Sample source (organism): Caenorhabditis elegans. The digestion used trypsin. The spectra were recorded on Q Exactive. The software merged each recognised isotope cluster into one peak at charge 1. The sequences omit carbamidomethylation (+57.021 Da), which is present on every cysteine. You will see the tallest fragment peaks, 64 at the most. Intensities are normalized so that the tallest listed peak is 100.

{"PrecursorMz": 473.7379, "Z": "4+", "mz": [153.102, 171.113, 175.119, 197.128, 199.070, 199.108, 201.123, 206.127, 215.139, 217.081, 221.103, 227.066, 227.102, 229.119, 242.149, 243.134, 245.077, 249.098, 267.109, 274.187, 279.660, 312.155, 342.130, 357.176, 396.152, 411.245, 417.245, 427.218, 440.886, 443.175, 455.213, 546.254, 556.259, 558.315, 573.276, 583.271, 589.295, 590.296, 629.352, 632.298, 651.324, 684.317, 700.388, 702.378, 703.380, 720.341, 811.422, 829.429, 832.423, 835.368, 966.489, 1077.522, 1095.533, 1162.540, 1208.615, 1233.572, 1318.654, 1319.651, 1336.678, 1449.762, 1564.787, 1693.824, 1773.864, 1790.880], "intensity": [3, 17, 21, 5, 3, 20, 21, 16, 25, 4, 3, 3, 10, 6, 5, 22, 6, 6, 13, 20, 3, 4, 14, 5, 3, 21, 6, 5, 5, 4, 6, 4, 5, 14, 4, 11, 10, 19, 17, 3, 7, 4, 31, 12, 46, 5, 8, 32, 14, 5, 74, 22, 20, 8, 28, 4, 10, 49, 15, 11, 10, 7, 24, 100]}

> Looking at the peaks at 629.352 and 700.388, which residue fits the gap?
gap=71.036; residue=alanine (A); residue mass=71.037

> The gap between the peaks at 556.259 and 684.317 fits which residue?
A gap of 128.058 fits glutamine (Q), residue mass 128.059.

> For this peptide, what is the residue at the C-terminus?
Arginine [R].

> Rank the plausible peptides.
TPEDIQIEHEAAFHVR
Confidence: 99%

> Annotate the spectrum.
175.119 y1; 274.187 y2; 411.245 y3; 206.127 y3^2; 558.315 y4; 279.660 y4^2; 629.352 y5; 700.388 y6; 829.429 y7; 966.489 y8; 1095.533 y9; 1208.615 y10; 1336.678 y11; 1449.762 y12; 1564.787 y13; 1693.824 y14; 1790.880 y15; 199.108 b2; 443.175 b4; 556.259 b5; 684.317 b6; 632.298 b11^2; 573.276 b15^3; 811.422 y7-H2O; 1077.522 y9-H2O; 1318.654 y11-H2O; 1319.651 y11-NH3; 1773.864 y15-NH3; 171.113 a2; 201.123 int DI-CO; 215.139 int IE-CO; 217.081 int ED-CO; 227.066 int ED-H2O; 227.102 int PE; 229.119 int DI; 242.149 int IQ; 243.134 int IE; 245.077 int ED; 249.098 int EH-H2O; 267.109 int EH; 342.130 int PED; 357.176 int DIQ; 396.152 int EHE; 455.213 int PEDI; 583.271 int PEDIQ